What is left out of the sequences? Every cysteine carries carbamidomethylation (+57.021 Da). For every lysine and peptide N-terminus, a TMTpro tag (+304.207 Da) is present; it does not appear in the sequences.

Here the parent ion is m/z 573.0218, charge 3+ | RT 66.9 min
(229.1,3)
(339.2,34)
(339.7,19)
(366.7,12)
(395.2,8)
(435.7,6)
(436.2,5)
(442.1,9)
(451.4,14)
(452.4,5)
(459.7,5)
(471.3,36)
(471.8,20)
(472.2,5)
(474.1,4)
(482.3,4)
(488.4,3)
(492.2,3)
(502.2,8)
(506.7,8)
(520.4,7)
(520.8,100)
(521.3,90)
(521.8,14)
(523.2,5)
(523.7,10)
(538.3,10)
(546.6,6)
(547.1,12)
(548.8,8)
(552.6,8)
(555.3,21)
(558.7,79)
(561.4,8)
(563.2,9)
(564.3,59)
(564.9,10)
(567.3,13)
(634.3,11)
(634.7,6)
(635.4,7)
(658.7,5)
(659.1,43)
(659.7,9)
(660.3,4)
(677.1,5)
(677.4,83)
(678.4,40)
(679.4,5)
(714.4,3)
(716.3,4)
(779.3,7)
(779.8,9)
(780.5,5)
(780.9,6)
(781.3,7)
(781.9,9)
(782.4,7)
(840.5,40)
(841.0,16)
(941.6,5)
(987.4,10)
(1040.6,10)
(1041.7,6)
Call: IAGGPAVAVPEK
Confidence in the match: high
Modified residues: only the fixed ones | Monoisotopic mass: 1716.0431 Da | Explained intensity: 34% | Bonds covered: 3 of 11 | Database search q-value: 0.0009 | From protein: 5-amino-6-(5-phosphoribosylamino)uracil reductase (KY5_6256, A0A291QIG6) | Position in protein: 253-264 | Measured neutral mass: 1716.044 Da | Order not fixed by the main ion series: I1-A8, P10-E11
Ions assigned: 339.2 = y3²⁺, 451.4 = y1, 452.4 = y1 isotope, 471.3 = b8²⁺, 520.8 = b9²⁺, 567.3 = precursor-H2O³⁺, 634.3 = b11²⁺, 677.4 = y3, 678.4 = y3 isotope, 941.6 = b8, 1040.6 = b9, 1041.7 = b9 isotope

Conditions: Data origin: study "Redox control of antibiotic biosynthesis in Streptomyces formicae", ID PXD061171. The origin of the sample is Streptomyces formicae. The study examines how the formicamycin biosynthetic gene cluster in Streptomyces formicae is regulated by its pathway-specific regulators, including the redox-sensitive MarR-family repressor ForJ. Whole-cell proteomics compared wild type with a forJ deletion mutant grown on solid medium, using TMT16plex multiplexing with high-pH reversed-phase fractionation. Conditions of this sample: material: whole-cell biomass; medium: SFM agar; time: 5 days growth. The digest was prepared with trypsin. Spectra from Orbitrap Eclipse, fragmentation method CID. Expect fragment mass errors of up to 0.5 m/z.